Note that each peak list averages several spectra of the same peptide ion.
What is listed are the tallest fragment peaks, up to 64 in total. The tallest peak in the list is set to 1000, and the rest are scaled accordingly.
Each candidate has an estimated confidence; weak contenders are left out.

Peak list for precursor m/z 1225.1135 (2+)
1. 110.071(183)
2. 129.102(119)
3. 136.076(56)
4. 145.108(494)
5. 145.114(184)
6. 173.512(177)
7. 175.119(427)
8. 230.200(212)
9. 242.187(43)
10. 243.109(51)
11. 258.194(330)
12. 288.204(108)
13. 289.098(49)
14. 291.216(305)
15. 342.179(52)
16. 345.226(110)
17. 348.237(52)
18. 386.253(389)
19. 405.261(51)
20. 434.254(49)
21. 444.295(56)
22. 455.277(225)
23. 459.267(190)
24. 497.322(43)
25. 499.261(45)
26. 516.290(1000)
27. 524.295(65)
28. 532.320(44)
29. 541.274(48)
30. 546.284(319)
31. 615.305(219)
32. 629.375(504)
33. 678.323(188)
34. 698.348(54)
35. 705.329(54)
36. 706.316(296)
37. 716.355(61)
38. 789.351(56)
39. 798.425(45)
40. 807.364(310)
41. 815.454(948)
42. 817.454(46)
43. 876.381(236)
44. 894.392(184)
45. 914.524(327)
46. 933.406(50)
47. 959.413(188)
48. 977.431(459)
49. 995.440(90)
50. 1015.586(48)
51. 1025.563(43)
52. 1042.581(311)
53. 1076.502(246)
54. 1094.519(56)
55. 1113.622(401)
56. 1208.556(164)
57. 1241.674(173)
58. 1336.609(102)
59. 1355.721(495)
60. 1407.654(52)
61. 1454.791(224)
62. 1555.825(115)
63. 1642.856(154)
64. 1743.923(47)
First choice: [iTRAQ4plex]-IQC[Carbamidomethyl]C[Carbamidomethyl]TSTVNQAQVWIGGNLR
Confidence: 0.99
Runners-up: -
Molecular formula: C100[13C]3H169N32[15N]O32S2; Intensity explained: 80%; Bond coverage: 18 of 19
Assigned peaks:
  145.11 cleaved tag
  175.12 y1
  230.20 a1
  243.11 int(NQ)
  258.19 b1
  288.20 y2
  289.10 int(QC[Carbamidomethyl])
  342.18 int(VNQ)
  386.25 b2
  459.27 y4
  499.26 y5-NH3
  516.29 y5
  546.28 b3
  629.38 y6
  678.32 a4
  706.32 b4
  789.35 b5-H2O
  798.43 y7-NH3
  807.36 b5
  815.45 y7
  876.38 b6-H2O
  894.39 b6
  914.52 y8
  977.43 b7-H2O
  995.44 b7
  1025.56 y9-NH3
  1042.58 y9
  1076.50 b8-H2O
  1094.52 b8
  1113.62 y10
  1208.56 b9
  1241.67 y11
  1336.61 b10
  1355.72 y12
  1407.65 b11
  1454.79 y13
  1555.83 y14
  1642.86 y15
  1743.92 y16

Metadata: The sample material stems from Plasmodium falciparum. Fragmentation type: HCD.